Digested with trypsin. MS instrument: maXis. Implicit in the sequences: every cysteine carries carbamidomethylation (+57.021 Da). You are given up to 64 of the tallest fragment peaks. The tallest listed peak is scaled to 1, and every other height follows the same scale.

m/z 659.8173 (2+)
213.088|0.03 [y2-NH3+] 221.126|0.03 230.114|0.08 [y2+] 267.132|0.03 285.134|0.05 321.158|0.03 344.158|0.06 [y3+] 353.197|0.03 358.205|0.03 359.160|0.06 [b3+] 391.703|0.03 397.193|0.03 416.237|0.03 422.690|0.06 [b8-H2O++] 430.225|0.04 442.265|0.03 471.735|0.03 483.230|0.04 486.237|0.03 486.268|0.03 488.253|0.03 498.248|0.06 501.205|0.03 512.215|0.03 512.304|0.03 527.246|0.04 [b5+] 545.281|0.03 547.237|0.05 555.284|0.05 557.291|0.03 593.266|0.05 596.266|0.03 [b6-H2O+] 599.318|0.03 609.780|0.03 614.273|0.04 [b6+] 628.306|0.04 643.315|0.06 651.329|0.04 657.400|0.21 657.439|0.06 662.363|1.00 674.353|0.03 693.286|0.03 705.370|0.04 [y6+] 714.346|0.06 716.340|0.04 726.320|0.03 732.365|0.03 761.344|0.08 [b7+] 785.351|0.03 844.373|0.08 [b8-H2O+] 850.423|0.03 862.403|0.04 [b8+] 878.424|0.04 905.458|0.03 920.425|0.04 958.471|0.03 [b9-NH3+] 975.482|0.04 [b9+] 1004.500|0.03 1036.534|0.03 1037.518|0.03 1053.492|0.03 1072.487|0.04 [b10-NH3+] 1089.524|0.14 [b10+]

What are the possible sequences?
1. KDDPASFTLNPN, probability 99%

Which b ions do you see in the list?
b3, b5, b6, b7, b8, b9 and b10.

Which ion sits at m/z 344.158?
You are looking at y3+ at m/z 344.158, which corresponds to the last 3 residues (NPN), charge 1+.

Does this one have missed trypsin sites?
1 (after K1).

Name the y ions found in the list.
y2, y3 and y6.